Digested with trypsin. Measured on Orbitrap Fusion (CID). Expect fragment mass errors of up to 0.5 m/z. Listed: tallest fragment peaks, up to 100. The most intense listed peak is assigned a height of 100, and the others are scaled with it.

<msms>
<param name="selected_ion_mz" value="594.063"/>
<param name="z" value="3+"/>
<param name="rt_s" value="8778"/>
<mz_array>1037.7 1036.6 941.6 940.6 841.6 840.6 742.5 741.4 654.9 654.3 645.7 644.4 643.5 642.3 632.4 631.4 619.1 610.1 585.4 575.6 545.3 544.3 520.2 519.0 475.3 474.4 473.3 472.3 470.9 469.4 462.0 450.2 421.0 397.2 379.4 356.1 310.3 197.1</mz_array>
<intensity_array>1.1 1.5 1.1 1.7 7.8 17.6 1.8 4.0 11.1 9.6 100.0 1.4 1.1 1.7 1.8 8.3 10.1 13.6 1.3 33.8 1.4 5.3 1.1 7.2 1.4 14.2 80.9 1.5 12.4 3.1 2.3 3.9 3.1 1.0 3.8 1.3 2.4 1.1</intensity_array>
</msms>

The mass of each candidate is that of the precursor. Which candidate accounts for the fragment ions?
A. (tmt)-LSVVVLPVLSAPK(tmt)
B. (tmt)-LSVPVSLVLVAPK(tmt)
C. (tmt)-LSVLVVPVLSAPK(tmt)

Which one? C, (tmt)-LSVLVVPVLSAPK(tmt).

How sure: 99%
Assigned peaks: 645.7 -> b(11)-H2O²⁺ | 473.3 -> y(2) | 575.6 -> b(9)²⁺ | 840.6 -> b(6) | 474.4 -> y(2) isotope | 610.1 -> b(10)-H2O²⁺ | 470.9 -> y(7)²⁺ | 654.9 -> b(11)²⁺ | 619.1 -> b(10)²⁺ | 631.4 -> y(4) | 841.6 -> b(6) isotope | 519.0 -> b(8)²⁺ | 544.3 -> y(3) | 741.4 -> b(5) | 421.0 -> b(6)²⁺ | 469.4 -> b(7)²⁺ | 632.4 -> y(4) isotope | 742.5 -> b(5) isotope | 940.6 -> y(7) | 545.3 -> y(3) isotope | 941.6 -> y(7) isotope